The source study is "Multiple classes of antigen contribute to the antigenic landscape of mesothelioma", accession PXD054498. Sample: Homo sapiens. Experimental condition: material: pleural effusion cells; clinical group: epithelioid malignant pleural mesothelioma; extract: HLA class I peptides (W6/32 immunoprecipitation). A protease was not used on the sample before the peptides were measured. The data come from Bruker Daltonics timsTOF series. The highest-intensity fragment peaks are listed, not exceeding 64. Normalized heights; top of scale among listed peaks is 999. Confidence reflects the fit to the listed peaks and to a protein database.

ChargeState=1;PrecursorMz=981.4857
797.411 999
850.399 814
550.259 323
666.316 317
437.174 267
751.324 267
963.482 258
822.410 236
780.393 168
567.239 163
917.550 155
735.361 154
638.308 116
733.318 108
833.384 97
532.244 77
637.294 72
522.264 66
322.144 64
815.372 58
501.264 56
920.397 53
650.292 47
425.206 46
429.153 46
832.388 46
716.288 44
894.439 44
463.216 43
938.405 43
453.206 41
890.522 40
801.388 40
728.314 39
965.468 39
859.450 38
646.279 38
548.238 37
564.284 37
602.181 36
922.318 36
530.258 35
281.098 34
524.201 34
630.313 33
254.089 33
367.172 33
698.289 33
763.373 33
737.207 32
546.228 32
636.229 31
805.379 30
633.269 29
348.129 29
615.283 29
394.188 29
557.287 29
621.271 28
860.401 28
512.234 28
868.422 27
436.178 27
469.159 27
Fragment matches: 322.144 (b3), 437.174 (b4), 453.206 (internal HDIS), 522.264 (a5), 532.244 (b5-H2O), 550.259 (b5), 637.294 (b6), 733.318 (b7-H2O), 751.324 (b7), 780.393 (y7-NH3), 797.411 (y7), 822.410 (a8), 832.388 (b8-H2O), 833.384 (b8-NH3), 850.399 (b8), 894.439 (y8), 963.482 (precursor-H2O)
Best match: SPHDISNVL
Estimated confidence: 0.99
Alternative assignments: n/a
Modified residues: none | Formula: C42H68N12O15 | Mass error: -14.6 ppm | Explained intensity: 62% | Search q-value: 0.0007 | From protein: Rho GTPase-activating protein 45 (ARHGAP45, Q92619) | Location: 825-833